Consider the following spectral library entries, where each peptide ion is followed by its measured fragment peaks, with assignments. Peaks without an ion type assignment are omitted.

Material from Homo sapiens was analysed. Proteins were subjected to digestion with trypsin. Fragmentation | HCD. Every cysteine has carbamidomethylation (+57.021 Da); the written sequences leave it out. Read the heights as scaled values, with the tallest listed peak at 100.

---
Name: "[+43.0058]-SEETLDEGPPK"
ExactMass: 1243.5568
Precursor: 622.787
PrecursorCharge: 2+
ms2:
  102.055: 42  # E immonium
  103.050: 6  # a1
  127.087: 9  # int GP-28
  129.102: 15  # y1-18
  130.086: 10  # y1-17
  131.045: 10  # b1
  147.113: 20  # y1
  155.081: 12  # int GP
  213.087: 13  # int ET-18
  217.082: 42  # int DE-28
  226.155: 8  # y2-18
  229.118: 3  # int LD
  231.098: 11  # int ET
  241.082: 10  # int EE-18
  242.077: 31  # b2-18
  244.166: 34  # y2
  245.077: 4  # int DE
  259.092: 12  # int EE
  260.088: 4  # b2
  302.098: 11  # int DEG
  323.208: 9  # y3-18
  330.166: 3  # int TLD
  341.219: 100  # y3
  389.130: 9  # b3
  398.240: 70  # y4
  399.151: 4  # int DEGP
  472.168: 10  # b4-18
  490.178: 6  # b4
  509.272: 14  # y5-18
  527.283: 38  # y5
  585.252: 5  # b5-18
  642.310: 57  # y6
  755.395: 35  # y7
  838.430: 4  # y8-18
  856.443: 43  # y8
  967.474: 11  # y9-18
  985.484: 20  # y9
ID confidence: very strong

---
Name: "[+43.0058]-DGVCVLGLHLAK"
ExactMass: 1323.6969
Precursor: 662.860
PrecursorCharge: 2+
ms2:
  110.072: 52  # H immonium
  129.102: 100  # y1-18
  130.087: 33  # y1-17
  133.043: 35  # C(cam) immonium
  147.113: 42  # y1
  159.041: 11  # b1
  201.124: 26  # y2-17
  216.061: 47  # b2
  218.150: 9  # y2
  270.182: 7  # int VLG
  287.135: 25  # a3
  297.117: 7  # b3-18
  308.172: 12  # int GLH
  315.129: 39  # b3
  421.255: 25  # int LGLH
  468.293: 29  # y4
  475.161: 11  # b4
  638.397: 38  # y6
  751.486: 43  # y7
  850.543: 10  # y8
  993.559: 8  # y9-17
ID confidence: strong

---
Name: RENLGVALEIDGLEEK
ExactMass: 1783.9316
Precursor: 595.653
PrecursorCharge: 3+
ms2:
  102.055: 47  # E immonium
  129.103: 35  # y1-18
  130.087: 23  # y1-17
  143.118: 13  # int LG-28
  147.113: 42  # y1
  157.098: 10  # int GV
  157.134: 18  # int AL-28
  171.113: 10  # int LG
  185.129: 14  # int AL
  201.124: 14  # int ID-28
  215.139: 54  # int LE-28
  229.118: 13  # int ID
  243.134: 32  # int LE
  258.145: 21  # y2-18
  276.156: 15  # y2
  285.653: 8  # b5(2+)
  286.137: 12  # int IDG
  370.706: 16  # b7(2+)
  387.189: 16  # y3-18
  400.192: 10  # b3
  405.199: 12  # y3
  415.185: 10  # int EIDG
  570.301: 57  # b5
  575.305: 37  # y5
  641.375: 25  # a6
  669.369: 74  # b6
  690.331: 57  # y6
  712.413: 21  # a7
  740.407: 100  # b7
  803.414: 53  # y7
  853.492: 23  # b8
  914.440: 12  # y8-18
  932.457: 39  # y8
  982.534: 28  # b9
  1045.540: 14  # y9
ID confidence: very strong

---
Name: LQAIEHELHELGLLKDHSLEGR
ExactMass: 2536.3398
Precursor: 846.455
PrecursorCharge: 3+
ms2:
  175.118: 19  # y1
  242.148: 94  # b2
  313.185: 100  # b3
  396.150: 30  # int EHE
  561.299: 19  # y5
  600.800: 30  # b10(2+)
  698.347: 63  # y6
  802.417: 22  # y14(2+)
  813.379: 28  # y7
  1054.555: 85  # y9
  1056.550: 29  # y18(2+)
  1148.598: 74  # y20(2+)
  1224.666: 73  # y11
ID confidence: very strong

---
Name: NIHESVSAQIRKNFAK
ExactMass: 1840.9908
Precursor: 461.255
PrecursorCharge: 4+
ms2:
  110.071: 24  # H immonium
  120.081: 43  # F immonium
  129.102: 42  # y1-18
  130.086: 16  # y1-17
  147.113: 28  # y1
  200.139: 14  # a2
  228.134: 7  # b2
  388.227: 13  # y10(3+)
  438.775: 7  # y7(2+)
  477.209: 7  # b4-17
  502.804: 18  # y8(2+)
  538.323: 33  # y9(2+)
  538.963: 19  # y14(3+)
  563.259: 10  # b5-18
  564.247: 9  # b5-17
  581.265: 18  # b5
  581.838: 100  # y10(2+)
  631.376: 7  # y11(2+)
  662.329: 7  # b6-18
  674.893: 7  # y12(2+)
  730.413: 7  # y13-18(2+)
  739.412: 10  # y13(2+)
  739.908: 10  # y13(2+) isotope
ID confidence: very strong